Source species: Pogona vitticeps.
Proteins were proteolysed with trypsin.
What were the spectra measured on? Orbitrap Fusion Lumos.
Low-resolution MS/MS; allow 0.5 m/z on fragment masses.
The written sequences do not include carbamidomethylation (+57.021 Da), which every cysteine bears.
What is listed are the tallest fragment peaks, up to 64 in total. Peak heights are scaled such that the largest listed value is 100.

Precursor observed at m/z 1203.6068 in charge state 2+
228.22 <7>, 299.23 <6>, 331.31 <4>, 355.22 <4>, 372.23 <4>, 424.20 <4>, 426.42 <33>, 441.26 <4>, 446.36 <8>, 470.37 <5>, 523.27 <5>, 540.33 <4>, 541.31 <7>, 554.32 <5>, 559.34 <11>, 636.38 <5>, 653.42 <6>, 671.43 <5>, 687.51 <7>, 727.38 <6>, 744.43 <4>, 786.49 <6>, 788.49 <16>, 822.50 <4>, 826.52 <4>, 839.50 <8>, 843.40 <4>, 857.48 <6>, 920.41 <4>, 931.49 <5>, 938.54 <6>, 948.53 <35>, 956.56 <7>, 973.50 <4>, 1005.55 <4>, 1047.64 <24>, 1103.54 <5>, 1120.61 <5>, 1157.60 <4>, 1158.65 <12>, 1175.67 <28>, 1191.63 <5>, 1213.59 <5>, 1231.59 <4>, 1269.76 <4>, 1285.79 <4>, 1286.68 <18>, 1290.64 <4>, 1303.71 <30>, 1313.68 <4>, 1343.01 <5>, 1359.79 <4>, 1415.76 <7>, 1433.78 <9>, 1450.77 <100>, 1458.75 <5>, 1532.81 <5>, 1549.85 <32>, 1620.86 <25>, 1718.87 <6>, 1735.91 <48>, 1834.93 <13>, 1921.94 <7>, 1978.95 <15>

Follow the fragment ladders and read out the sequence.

The uncharged mass of the precursor at m/z 1203.6068 (2+) is 2405.199 Da.

y ladder from the C-terminus, baseline water + proton = 19.018:
y ion 331.31: +312.29 = possibly R + R
y ion 446.36: +115.05 = D
y ion 559.34: +112.98 = L/I
y ion 687.51: +128.17 = K/Q
y ion 788.49: +100.98 = T
y ion 948.53: +160.04 = C(+57.02)
y ion 1047.64: +99.11 = V
y ion 1175.67: +128.03 = K/Q
y ion 1303.71: +128.04 = K/Q
y ion 1450.77: +147.06 = F
y ion 1549.85: +99.08 = V
y ion 1620.86: +71.01 = A
y ion 1735.91: +115.05 = D
y ion 1834.93: +99.02 = V
y ion 1921.94: +87.01 = S
y ion 1978.95: +57.01 = G
From the last y ion to the whole peptide (MH+): 427.26 = residues not identified by this step

b-ion series, N-terminus onward, starting at 1.007 (a proton):
b2 228.22: +227.21 = a gap (could be A + R, or K/Q + V, or L/I + N, in either order)
b3 299.23: +71.01 = A
b ion 671.43: +372.20 = possibly W + W
b ion 786.49: +115.06 = D
b ion 857.48: +70.99 = A
b ion 956.56: +99.08 = V
b ion 1103.54: +146.98 = F
b ion 1231.59: +128.05 = K/Q
b ion 1359.79: +128.20 = K/Q
b ion 1458.75: +98.96 = V

Across the two ladders, b 299.23 to the complement of y 1978.95: 129.03 = E

Sequence with mass gaps: {227.21}AEGSVDAVF(K/Q)(K/Q)VCT(K/Q)LD{312.29}. Mass does not tell L from I, so L stands for either.

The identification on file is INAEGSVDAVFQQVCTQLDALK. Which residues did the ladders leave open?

IN accounts for the 227.21 gap (calc. 227.127).
ALK accounts for the 312.29 gap (calc. 312.216).
Peptide mass: 2405.190 Da (calculated).

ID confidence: secure
Peak assignments: 228.22 [b2], 299.23 [b3], 331.31 [y3], 446.36 [y4], 541.31 [y5-H2O], 554.32 [b6-H2O], 559.34 [y5], 653.42 [b7-H2O], 671.43 [b7], 687.51 [y6], 786.49 [b8], 788.49 [y7], 839.50 [b9-H2O], 857.48 [b9], 931.49 [y8-NH3], 938.54 [b10-H2O], 948.53 [y8], 956.56 [b10], 1047.64 [y9], 1103.54 [b11], 1157.60 [y10-H2O], 1158.65 [y10-NH3], 1175.67 [y10], 1213.59 [b12-H2O], 1231.59 [b12], 1285.79 [y11-H2O], 1286.68 [y11-NH3], 1303.71 [y11], 1359.79 [b13], 1433.78 [y12-NH3], 1450.77 [y12], 1458.75 [b14], 1532.81 [y13-NH3], 1549.85 [y13], 1620.86 [y14], 1718.87 [y15-NH3], 1735.91 [y15], 1834.93 [y16], 1921.94 [y17], 1978.95 [y18]